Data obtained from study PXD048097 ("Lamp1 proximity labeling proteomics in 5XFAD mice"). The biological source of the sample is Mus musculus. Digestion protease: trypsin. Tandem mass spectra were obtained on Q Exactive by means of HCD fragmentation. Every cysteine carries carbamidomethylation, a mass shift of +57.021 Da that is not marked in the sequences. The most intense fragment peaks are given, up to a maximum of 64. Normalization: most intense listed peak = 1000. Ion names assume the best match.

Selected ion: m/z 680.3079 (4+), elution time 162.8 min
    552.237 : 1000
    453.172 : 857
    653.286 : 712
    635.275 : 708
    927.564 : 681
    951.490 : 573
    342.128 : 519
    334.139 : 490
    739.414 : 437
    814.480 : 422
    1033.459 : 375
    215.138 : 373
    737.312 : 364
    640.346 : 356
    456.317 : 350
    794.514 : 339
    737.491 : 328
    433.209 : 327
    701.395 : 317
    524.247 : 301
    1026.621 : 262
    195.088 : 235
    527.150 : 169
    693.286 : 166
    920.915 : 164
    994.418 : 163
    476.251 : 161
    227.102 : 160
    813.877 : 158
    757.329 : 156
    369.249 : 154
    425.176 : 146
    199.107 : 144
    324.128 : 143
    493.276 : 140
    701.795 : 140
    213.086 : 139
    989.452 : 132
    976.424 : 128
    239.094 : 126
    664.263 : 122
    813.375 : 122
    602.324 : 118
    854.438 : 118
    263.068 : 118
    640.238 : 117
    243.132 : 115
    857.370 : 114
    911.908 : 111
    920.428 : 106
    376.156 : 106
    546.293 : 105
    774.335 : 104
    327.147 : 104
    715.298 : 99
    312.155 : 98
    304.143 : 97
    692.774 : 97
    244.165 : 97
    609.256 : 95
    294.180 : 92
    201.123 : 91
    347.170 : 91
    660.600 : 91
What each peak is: no assignments
Potential peptides: none found
Precursor neutral mass: 2717.202 Da